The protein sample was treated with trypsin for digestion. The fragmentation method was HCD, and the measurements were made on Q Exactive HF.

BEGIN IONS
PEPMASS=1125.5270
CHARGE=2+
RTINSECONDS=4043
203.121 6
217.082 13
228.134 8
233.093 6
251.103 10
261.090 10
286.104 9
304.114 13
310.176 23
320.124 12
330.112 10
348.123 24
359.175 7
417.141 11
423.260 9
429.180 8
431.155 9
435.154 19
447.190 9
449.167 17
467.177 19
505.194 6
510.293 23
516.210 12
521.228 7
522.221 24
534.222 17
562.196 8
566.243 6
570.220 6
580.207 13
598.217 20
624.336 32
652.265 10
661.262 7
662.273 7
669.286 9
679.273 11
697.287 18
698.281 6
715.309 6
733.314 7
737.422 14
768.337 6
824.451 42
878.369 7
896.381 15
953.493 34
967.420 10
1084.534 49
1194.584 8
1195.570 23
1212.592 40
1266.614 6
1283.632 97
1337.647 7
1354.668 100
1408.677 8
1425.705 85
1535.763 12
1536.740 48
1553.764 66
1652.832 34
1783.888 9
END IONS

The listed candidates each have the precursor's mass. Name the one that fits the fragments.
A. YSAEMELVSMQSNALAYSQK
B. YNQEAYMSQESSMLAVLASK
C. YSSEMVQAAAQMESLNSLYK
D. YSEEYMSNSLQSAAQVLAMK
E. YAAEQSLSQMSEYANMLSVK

YSSEMVQAAAQMESLNSLYK, listed as C.

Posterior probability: 99%
Assigned peaks:
y12: 1354.668
y11: 1283.632
y13: 1425.705
y14: 1553.764
y9: 1084.534
y14-NH3: 1536.740
y7: 824.451
y10: 1212.592
y8: 953.493
y15: 1652.832
y5: 624.336
int. SEM: 348.123
y10-NH3: 1195.570
y2: 310.176
y4: 510.293
b5: 598.217
int. SSEM: 435.154
b4: 467.177
b6: 697.287
b4-H2O: 449.167
b8: 896.381
y6: 737.422
b5-H2O: 580.207
int. SE: 217.082
int. SSE: 304.114
b3-H2O: 320.124
y14-H2O: 1535.763
b6-H2O: 679.273
b2: 251.103
int. EM: 261.090
b9: 967.420
int. SEM-H2O: 330.112
int. SEMV: 447.190
int. SSE-H2O: 286.104
y3: 423.260
y16: 1783.888
y10-H2O: 1194.584
y13-NH3: 1408.677
int. VQ: 228.134
y12-NH3: 1337.647
int. MVQ: 359.175
b8-H2O: 878.369
y11-NH3: 1266.614
b2-H2O: 233.093
a5: 570.220